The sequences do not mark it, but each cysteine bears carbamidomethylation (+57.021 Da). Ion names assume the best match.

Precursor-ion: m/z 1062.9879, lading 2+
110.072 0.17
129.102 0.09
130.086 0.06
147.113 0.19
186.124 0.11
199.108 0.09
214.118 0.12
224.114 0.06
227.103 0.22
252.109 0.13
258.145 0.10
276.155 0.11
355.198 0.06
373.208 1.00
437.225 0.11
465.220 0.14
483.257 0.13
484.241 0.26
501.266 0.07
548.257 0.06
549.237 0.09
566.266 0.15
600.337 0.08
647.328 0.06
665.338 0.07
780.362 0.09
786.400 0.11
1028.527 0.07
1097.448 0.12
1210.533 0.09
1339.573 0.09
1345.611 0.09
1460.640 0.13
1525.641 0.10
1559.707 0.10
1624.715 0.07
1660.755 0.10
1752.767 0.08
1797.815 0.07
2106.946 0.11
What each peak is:
  147.113 y1
  276.155 y2
  373.208 y3
  501.266 y4
  600.337 y5
  786.400 y7
  1028.527 y9
  1345.611 y12
  1460.640 y13
  1559.707 y14
  1660.755 y15
  1797.815 y16
  214.118 b2
  465.220 b4
  566.266 b5
  665.338 b6
  780.362 b7
  1097.448 b10
  1210.533 b11
  1339.573 b12
  1525.641 b14
  1624.715 b15
  1752.767 b16
  129.102 y1-H2O
  130.086 y1-NH3
  258.145 y2-H2O
  355.198 y3-H2O
  483.257 y4-H2O
  484.241 y4-NH3
  548.257 b5-H2O
  647.328 b6-H2O
  186.124 a2
  437.225 a4
  199.108 int. PE-CO
  224.114 int. NH-CO
  227.103 int. PE
  252.109 int. NH
  110.072 Imm-H
Possible peptides:
1. NVNHTVDSDDLEGEVQPEK 0.99
PTMs: none | Molecular formula: C87H137N25O37 | Theoretical neutral mass: 2123.9607 Da | Precursor mass error: +0.2 ppm | Explained intensity: 96% | Bond coverage: 14 of 18 | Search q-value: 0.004

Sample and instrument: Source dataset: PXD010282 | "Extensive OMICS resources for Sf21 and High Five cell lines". Species in the dataset: Spodoptera frugiperda and Trichoplusia ni. Sample conditions: strain: Sf21; material: cells; extract: tryptic peptides, high pH reversed-phase prefractionated; method: MaxQuant Andromeda peak list, HCD FTMS. The protein sample was treated with trypsin for digestion. Multiply charged fragments may be listed at their singly charged m/z, since the data were charge-deconvoluted.